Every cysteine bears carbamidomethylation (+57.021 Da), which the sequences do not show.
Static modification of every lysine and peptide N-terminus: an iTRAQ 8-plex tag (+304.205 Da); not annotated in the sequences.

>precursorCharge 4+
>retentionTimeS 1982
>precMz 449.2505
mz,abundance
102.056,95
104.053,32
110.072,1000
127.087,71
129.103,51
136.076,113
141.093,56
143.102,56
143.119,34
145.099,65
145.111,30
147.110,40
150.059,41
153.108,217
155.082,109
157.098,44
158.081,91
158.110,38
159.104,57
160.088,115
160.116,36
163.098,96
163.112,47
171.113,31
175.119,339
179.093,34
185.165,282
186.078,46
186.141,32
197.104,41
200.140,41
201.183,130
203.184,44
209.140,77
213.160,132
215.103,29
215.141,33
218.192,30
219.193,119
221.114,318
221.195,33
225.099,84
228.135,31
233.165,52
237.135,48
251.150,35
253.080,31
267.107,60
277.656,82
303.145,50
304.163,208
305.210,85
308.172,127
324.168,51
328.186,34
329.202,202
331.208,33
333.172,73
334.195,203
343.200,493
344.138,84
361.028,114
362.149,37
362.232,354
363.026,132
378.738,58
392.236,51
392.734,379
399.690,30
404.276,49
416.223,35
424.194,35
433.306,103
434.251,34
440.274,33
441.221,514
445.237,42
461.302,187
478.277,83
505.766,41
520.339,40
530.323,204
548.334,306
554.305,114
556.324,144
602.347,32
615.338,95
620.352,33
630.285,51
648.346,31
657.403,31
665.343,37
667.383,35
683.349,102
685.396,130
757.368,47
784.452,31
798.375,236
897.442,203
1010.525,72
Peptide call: GVSHVIVDEIHER
Chance of being right: 99%
Formula: C71[13C]7H128N23[15N]O24
Calculated monoisotopic mass: 1792.9739 Da
Precursor error: -0.5 ppm
Bonds covered: 12 of 12
From protein: RNA helicase (C7M84_025034, A0A423TZD8)
Protein positions: 592-604
Protein's organism: Penaeus vannamei
Precursor neutral mass: 1792.973 Da
Peak labels:
  175.119 y1
  304.163 y2
  441.221 y3
  221.114 y3++
  554.305 y4
  277.656 y4++
  683.349 y5
  798.375 y6
  399.690 y6++
  897.442 y7
  1010.525 y8
  505.766 y8++
  416.223 y10+++
  445.237 y11+++
  362.232 b1
  461.302 b2
  548.334 b3
  685.396 b4
  343.200 b4++
  392.734 b5++
  556.324 b8++
  424.194 y3-NH3
  665.343 y5-H2O
  333.172 y5-H2O++
  530.323 b3-H2O
  667.383 b4-H2O
  334.195 b4-H2O++
  440.274 b6-H2O++
  433.306 a2
  520.339 a3
  657.403 a4
  185.165 int VI-CO
  197.104 int SH-CO
  209.140 int HV-CO
  213.160 int VI
  215.103 int VD
  225.099 int SH
  237.135 int HV
  251.150 int IH
  267.107 int HE
  324.168 int VSH
  328.186 int IVD
  102.056 imm E
  110.072 imm H

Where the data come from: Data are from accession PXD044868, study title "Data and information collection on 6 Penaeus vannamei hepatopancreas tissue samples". In terms of species, the sample is from Penaeus vannamei. Sample conditions: material: hepatopancreas; treatment: white spot syndrome virus infection; time: 12 h post infection. The protease used was trypsin. The experiment used Q Exactive HF as its mass spectrometer.